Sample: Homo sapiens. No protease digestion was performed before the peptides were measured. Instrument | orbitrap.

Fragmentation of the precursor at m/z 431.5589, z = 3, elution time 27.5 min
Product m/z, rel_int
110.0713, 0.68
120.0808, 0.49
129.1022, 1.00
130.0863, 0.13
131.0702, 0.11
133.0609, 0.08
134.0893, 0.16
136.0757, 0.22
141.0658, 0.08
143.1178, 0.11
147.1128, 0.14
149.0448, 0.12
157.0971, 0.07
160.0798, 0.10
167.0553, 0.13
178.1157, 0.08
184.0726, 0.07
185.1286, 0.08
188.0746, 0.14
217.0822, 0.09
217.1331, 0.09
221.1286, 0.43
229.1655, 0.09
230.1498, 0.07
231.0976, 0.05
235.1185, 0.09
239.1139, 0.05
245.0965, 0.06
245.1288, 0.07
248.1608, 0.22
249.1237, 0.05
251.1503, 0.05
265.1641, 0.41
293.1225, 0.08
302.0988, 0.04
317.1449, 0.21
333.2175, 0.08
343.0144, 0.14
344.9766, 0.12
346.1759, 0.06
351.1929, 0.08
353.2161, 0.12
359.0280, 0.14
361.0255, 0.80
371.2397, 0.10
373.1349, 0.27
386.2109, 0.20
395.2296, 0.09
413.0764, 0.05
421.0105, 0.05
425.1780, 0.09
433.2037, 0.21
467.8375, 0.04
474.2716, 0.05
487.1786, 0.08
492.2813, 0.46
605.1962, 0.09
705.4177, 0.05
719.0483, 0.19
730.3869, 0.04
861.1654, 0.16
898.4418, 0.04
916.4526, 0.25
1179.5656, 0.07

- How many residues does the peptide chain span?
  Residues: 11.

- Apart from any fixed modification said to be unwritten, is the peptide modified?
  No modifications to list.

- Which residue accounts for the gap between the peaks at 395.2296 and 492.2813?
  The observed gap, 97.0517, agrees with the residue mass of proline (P), 97.0528.

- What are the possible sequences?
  {"KTFGETHPFTK": "99%"}

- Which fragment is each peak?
  H immonium (110.0713), F immonium (120.0808), y1-H2O (129.1022), y1-NH3 (130.0863), y1 (147.1128), b2 (230.1498), y2 (248.1608), int(PFT) (346.1759), y3 (395.2296), int(GETH) (425.1780), y4-H2O (474.2716), y4 (492.2813), y6 (730.3869), b8 (898.4418), y8 (916.4526)

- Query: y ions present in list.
  y1, y2, y3, y4, y6 and y8.

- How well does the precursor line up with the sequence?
  The calculated m/z equals 431.5593; accordingly, the error equals -0.9 ppm.